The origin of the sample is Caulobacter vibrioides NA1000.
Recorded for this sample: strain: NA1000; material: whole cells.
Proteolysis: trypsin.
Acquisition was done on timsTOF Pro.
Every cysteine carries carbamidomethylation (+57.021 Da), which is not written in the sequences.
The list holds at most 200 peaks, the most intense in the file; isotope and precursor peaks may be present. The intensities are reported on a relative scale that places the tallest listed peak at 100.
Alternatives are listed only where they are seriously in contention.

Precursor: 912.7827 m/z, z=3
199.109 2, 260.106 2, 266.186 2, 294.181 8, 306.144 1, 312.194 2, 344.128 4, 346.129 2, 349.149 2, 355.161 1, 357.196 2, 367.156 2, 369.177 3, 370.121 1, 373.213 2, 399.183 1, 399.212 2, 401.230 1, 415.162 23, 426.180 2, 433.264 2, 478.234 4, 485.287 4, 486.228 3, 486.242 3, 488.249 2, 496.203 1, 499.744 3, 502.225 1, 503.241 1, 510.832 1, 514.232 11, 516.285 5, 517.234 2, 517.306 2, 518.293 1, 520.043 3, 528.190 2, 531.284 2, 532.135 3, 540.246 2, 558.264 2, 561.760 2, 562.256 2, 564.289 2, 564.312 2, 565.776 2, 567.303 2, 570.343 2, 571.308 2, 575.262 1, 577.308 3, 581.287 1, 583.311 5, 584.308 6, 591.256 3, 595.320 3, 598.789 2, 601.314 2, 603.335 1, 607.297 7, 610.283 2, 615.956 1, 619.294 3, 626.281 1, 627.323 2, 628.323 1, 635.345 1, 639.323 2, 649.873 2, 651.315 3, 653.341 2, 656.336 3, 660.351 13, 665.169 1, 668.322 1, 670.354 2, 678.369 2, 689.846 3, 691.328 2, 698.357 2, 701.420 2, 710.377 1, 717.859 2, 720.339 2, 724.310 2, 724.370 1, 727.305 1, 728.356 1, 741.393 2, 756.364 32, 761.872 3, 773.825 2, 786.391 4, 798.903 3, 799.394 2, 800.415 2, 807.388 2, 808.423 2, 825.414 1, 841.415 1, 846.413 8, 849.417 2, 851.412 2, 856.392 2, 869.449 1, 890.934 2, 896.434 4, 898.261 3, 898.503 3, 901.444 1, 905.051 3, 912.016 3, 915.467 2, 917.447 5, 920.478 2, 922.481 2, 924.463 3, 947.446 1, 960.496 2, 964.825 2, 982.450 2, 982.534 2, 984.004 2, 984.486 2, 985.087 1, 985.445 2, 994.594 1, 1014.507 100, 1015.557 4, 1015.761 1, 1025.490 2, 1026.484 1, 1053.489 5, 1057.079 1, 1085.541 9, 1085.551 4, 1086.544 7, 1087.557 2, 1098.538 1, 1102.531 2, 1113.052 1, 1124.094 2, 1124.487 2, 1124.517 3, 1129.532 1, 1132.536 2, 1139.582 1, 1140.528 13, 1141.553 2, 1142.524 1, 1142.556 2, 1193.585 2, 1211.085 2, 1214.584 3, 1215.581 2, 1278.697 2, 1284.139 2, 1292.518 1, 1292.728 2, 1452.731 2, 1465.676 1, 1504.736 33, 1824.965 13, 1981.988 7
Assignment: DPMAVIEPEASPLTAEAPAGEGSPMLR [almost certain]
Modifications: none
Calculated mass: 2735.3146 Da
Matched intensity: 49%
Cleavages seen: 15 of 26
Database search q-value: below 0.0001
Protein: DUF4167 domain-containing protein (CCNA_00920, A0A0H3C6N5)
Position in protein: 275-301
Assignments: 1014.507 y_10; 1504.736 b_15-18; 756.364 b_7; 415.162 b_4; 1140.528 b_11; 660.351 y_6; 514.232 b_5; 1085.541 y_11; 294.181 int(PLT-18); 846.413 y_8; 1086.544 y_11 iso1; 917.447 y_9; 1053.489 b_10; 583.311 int(PLTAEA); 344.128 b_3; 798.903 y_16^2+; 1214.584 y_12; 369.177 int(AEAP); 982.450 b_9; 598.789 y_12-18^2+; 627.323 b_6; 1215.581 y_12 iso1; 312.194 int(PLT); 603.335 y_5; 355.161 int(PAGE); 628.323 b_6 iso1